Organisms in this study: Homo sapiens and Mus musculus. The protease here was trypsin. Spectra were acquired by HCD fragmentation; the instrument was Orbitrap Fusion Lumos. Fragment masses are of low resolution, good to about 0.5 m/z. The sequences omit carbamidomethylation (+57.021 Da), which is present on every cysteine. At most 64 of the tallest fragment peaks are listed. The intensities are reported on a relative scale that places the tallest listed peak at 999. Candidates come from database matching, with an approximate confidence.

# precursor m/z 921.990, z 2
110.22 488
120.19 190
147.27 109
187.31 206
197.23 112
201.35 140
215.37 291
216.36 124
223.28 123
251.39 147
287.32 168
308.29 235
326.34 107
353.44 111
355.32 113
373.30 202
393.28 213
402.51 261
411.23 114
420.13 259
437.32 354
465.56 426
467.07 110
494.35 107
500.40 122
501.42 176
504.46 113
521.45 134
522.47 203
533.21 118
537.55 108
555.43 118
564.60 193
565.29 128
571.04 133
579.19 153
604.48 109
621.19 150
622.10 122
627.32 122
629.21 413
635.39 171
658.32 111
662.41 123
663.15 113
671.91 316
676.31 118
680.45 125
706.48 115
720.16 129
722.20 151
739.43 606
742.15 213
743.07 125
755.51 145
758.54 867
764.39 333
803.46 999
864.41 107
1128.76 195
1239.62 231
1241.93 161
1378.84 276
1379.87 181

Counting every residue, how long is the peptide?
Number of residues: 18.

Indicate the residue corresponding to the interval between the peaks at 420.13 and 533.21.
The interval measures 113.08 and matches leucine or isoleucine (L/I), residue mass 113.08.

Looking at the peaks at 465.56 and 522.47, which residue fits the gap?
The gap equals 56.91 and corresponds to glycine (G), which has a residue mass of 57.02.

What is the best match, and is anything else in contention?
TILHGGTGELPSFITGSR, probability 0.99

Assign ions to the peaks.
110.22 imm. H | 120.19 imm. F | 187.31 a2 | 197.23 b2-H2O | 215.37 b2 | 420.13 y4 | 437.32 a4 | 465.56 b4 | 494.35 a5 | 504.46 b5-H2O | 522.47 b5 | 533.21 y5 | 662.41 b7-H2O or y6-H2O | 680.45 y6 or b7 | 758.54 y15++ | 864.41 y8 | 1378.84 y14 | 1379.87 y14 13C